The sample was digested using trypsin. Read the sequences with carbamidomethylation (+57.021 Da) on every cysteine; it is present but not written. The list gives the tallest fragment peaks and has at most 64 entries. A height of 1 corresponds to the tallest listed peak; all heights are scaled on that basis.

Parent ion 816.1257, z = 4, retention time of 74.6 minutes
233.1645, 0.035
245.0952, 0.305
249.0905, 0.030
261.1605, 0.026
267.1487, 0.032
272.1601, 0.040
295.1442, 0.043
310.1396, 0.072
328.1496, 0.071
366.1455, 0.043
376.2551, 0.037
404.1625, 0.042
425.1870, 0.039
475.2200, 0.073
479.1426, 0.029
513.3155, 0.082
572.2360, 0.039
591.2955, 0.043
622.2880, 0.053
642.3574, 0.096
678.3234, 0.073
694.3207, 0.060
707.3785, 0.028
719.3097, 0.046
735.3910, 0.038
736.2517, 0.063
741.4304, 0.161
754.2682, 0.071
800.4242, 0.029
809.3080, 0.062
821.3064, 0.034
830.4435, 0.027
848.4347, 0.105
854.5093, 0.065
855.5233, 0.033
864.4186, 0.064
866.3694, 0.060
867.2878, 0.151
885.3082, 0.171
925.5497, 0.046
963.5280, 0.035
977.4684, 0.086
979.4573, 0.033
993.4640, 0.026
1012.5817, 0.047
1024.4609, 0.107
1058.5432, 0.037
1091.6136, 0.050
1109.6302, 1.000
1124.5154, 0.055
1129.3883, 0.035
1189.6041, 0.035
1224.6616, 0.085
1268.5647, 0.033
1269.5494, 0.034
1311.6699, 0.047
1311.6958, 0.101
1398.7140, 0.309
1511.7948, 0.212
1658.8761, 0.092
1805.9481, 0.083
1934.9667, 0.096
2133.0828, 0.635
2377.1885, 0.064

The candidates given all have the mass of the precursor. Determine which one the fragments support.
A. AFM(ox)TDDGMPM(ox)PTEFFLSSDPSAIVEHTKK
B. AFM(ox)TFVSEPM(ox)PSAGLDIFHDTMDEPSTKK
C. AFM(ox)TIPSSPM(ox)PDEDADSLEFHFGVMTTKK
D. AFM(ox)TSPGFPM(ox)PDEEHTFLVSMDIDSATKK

AFM(ox)TDDGMPM(ox)PTEFFLSSDPSAIVEHTKK, choice A. b and y ion matches: 21 for A, 2 for B, 2 for C and 2 for D.

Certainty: confident
Peak identities: internal FL-CO at 233.16; internal PM(ox) at 245.10; internal M(ox)T at 249.09; internal FL at 261.16; internal FF-CO at 267.15; internal SAI at 272.16; internal FF at 295.14; internal PTE-H2O at 310.14; internal PTE at 328.15; b3 at 366.15; y3 at 376.26; internal PTEF at 475.22; internal M(ox)TDD at 479.14; y4 at 513.32; internal PM(ox)PTE at 572.24; internal PTEFF at 622.29; y5 at 642.36; internal PM(ox)PTEF at 719.31; b7-H2O at 736.25; y6 at 741.43; b7 at 754.27; y7 at 854.51; b8-H2O at 867.29; b8 at 885.31; y8 at 925.55; y9 at 1012.58; y19-NH3²⁺ at 1058.54; y10-H2O at 1091.61; y10 at 1109.63; b10 at 1129.39; y11 at 1224.66; y12 at 1311.70; y13 at 1398.71; y14 at 1511.79; y15 at 1658.88; y16 at 1805.95; y17 at 1934.97; y19 at 2133.08; y21 at 2377.19